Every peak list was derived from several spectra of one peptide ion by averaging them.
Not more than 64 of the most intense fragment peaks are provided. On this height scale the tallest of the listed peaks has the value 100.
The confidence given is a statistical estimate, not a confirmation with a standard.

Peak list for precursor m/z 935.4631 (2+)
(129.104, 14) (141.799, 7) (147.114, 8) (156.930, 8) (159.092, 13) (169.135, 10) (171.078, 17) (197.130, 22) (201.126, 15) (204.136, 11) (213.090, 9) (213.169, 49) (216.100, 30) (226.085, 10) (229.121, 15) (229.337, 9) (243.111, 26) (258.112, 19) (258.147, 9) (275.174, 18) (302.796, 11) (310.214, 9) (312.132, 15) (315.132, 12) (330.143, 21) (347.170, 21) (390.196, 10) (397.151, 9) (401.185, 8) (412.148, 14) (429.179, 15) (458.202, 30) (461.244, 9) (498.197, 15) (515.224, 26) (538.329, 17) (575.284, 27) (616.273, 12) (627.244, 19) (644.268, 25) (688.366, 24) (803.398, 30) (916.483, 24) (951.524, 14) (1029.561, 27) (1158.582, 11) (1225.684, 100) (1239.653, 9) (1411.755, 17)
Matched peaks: 129.104 y1-18, 147.114 y1, 204.136 y2, 258.112 internal ADA, 258.147 y3-17, 275.174 y3, 310.214 internal PVI, 312.132 internal SNQ-18, 315.132 internal QGE, 330.143 internal SNQ, 390.196 y4, 429.179 internal NQGE, 461.244 y5, 498.197 b5-18, 538.329 internal PVILD, 575.284 y6, 627.244 b6-18, 688.366 y7, 803.398 y8, 916.483 y9, 1029.561 y10, 1225.684 y12, 1411.755 y14
Assignment: (cm)-ASNQGEPVILDINADAGK
Probability correct: 99%
Share of listed intensity explained: 52%; Backbone bonds with an ion: 12 of 17; From protein: Septum site-determining protein MinD (minD, P0AEZ3); Organism: Escherichia coli

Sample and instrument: Sample: Escherichia coli. Spectra were acquired by HCD fragmentation.